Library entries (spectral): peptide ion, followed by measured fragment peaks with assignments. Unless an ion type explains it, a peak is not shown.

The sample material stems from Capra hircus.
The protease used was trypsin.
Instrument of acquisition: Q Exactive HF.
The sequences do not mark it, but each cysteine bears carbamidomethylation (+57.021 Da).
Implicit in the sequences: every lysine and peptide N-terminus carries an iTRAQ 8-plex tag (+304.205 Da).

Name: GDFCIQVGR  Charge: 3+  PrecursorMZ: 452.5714
<101.071, 6> "immonium Q"
<112.087, 4> "immonium R-NH3"
<133.043, 42> "immonium C(cam)"
<158.092, 13> "y(1)-NH3"
<175.119, 19> "y(1)"
<200.139, 8> "int QV-CO"
<215.114, 14> "y(2)-NH3"
<228.136, 3> "int QV"
<232.140, 18> "y(2)"
<242.150, 6> "int IQ"
<246.127, 10> "int CI-CO"
<274.121, 3> "int CI"
<305.209, 4> "tag ion"
<314.182, 5> "y(3)-NH3"
<331.209, 22> "y(3)"
<362.230, 17> "b(1)"
<402.178, 2> "int CIQ"
<441.257, 9> "y(4)-H2O"
<442.241, 15> "y(4)-NH3"
<459.267, 33> "y(4)"
<477.256, 100> "b(2)"
<572.351, 27> "y(5)"
<596.329, 12> "a(3)"
<624.325, 16> "b(3)"
<715.358, 3> "y(6)-NH3"
<732.381, 8> "y(6)"
<756.362, 9> "a(4)"
<784.358, 7> "b(4)"
Estimated confidence: 0.99

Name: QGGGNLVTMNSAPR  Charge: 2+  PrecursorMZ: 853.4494
<104.053, 13> "immonium M"
<112.088, 15> "immonium R-NH3"
<175.119, 30> "y(1)"
<255.146, 95> "y(2)-NH3"
<272.173, 62> "y(2)"
<343.210, 26> "y(3)"
<405.272, 21> "a(1)"
<430.242, 20> "y(4)"
<433.268, 100> "b(1)"
<490.289, 18> "b(2)"
<527.261, 11> "y(5)-NH3"
<544.282, 13> "y(5)"
<675.328, 21> "y(6)"
<718.378, 40> "b(5)"
<776.373, 44> "y(7)"
<831.466, 38> "b(6)"
<875.443, 22> "y(8)"
<876.440, 23> "y(8) isotope"
<930.534, 20> "b(7)"
<988.529, 18> "y(9)"
<1216.601, 15> "y(12)"
<1256.625, 12> "y(13)-NH3"
<1273.626, 32> "y(13)"
Estimated confidence: 0.99

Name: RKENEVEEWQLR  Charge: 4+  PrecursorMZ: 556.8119
<101.071, 23> "immonium Q"
<102.055, 52> "immonium E"
<158.093, 28> "y(1)-NH3"
<159.091, 100> "immonium W"
<175.119, 75> "y(1)"
<271.176, 12> "y(2)-NH3"
<288.203, 18> "y(2)"
<305.210, 19> "tag ion"
<341.555, 16> "b(3)+++"
<379.568, 16> "b(4)+++"
<399.237, 15> "y(3)-NH3"
<416.263, 29> "y(3)"
<422.583, 100> "b(5)+++"
<438.793, 15> "b(2)-NH3++"
<455.607, 26> "b(6)+++"
<498.621, 63> "b(7)+++"
<503.316, 25> "b(3)-NH3++"
<541.634, 43> "b(8)+++"
<552.309, 24> "parent-H2O++++"
<560.334, 26> "b(4)-NH3++"
<568.845, 14> "b(4)++"
<602.341, 64> "y(4)"
<624.860, 23> "b(5)-NH3++"
<633.372, 55> "b(5)++"
<682.908, 19> "b(6)++"
<713.370, 12> "y(5)-H2O"
<731.384, 50> "y(5)"
<738.904, 11> "b(7)-NH3++"
<747.427, 37> "b(7)++"
<811.949, 31> "b(8)++"
<842.416, 18> "y(6)-H2O"
<860.425, 60> "y(6)"
<959.491, 24> "y(7)"
<960.513, 31> "b(10)-NH3++"
Estimated confidence: 0.99

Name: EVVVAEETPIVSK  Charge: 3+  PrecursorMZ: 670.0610
<102.055, 31> "immonium E"
<171.113, 6> "int VA"
<173.093, 6> "int AE-CO"
<183.149, 58> "int PI-CO"
<199.108, 3> "int TP"
<201.087, 19> "int AE"
<211.144, 35> "int PI"
<213.087, 11> "int ET-H2O"
<231.098, 4> "int ET"
<241.082, 6> "int EE-H2O"
<259.092, 7> "int EE"
<300.154, 5> "int VAE"
<310.212, 4> "int PIV"
<330.130, 4> "int AEE"
<406.255, 3> "a(1)"
<424.279, 5> "y(5)++"
<434.250, 46> "b(1)"
<451.314, 27> "y(1)"
<505.323, 8> "a(2)"
<533.319, 59> "b(2)"
<538.345, 59> "y(2)"
<604.393, 10> "a(3)"
<632.387, 100> "b(3)"
<637.413, 53> "y(3)"
<703.464, 4> "a(4)"
<731.456, 62> "b(4)"
<750.497, 12> "y(4)"
<802.492, 43> "b(5)"
<847.550, 29> "y(5)"
<931.534, 29> "b(6)"
<948.595, 3> "y(6)"
<1060.578, 14> "b(7)"
<1143.619, 8> "b(8)-H2O"
<1161.626, 6> "b(8)"
Estimated confidence: 0.99

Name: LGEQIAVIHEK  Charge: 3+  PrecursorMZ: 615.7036
<101.071, 16> "immonium Q"
<102.055, 7> "immonium E"
<110.071, 93> "immonium H"
<187.071, 11> "int GE"
<223.156, 4> "int IH-CO"
<239.114, 6> "int HE-CO"
<249.099, 4> "int HE-H2O"
<251.151, 10> "int IH"
<267.109, 14> "int HE"
<315.130, 11> "int GEQ"
<359.211, 42> "y(3)++"
<380.193, 4> "int IHE"
<390.299, 4> "a(1)"
<415.756, 4> "y(4)++"
<418.293, 44> "b(1)"
<428.215, 4> "int GEQI"
<451.314, 45> "y(1)"
<475.315, 14> "b(2)"
<562.346, 11> "y(2)-H2O"
<576.366, 5> "a(3)"
<580.358, 39> "y(2)"
<604.357, 39> "b(3)"
<704.423, 10> "a(4)"
<717.416, 37> "y(3)"
<732.415, 100> "b(4)"
<817.505, 8> "a(5)"
<830.499, 12> "y(4)"
<845.499, 35> "b(5)"
<916.537, 53> "b(6)"
<929.572, 5> "y(5)"
<1000.599, 6> "y(6)"
<1015.605, 25> "b(7)"
<1128.686, 6> "b(8)"
Estimated confidence: 0.99

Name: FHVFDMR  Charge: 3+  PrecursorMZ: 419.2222
<104.053, 6> "immonium M"
<110.071, 100> "immonium H"
<112.087, 1> "immonium R-NH3"
<158.092, 6> "y(1)-NH3"
<175.119, 13> "y(1)"
<209.140, 5> "int HV-CO"
<219.080, 3> "int DM-CO"
<237.136, 2> "int HV"
<247.075, 1> "int DM"
<263.103, 2> "int FD"
<289.134, 5> "y(2)-NH3"
<295.171, 3> "b(2)++"
<306.159, 40> "y(2)"
<362.171, 2> "int VFD"
<404.160, 2> "y(3)-NH3"
<421.186, 2> "y(3)"
<424.283, 9> "a(1)"
<452.277, 29> "b(1)"
<561.341, 1> "a(2)"
<568.255, 6> "y(4)"
<589.332, 2> "b(2)"
<667.322, 5> "y(5)"
Estimated confidence: 0.99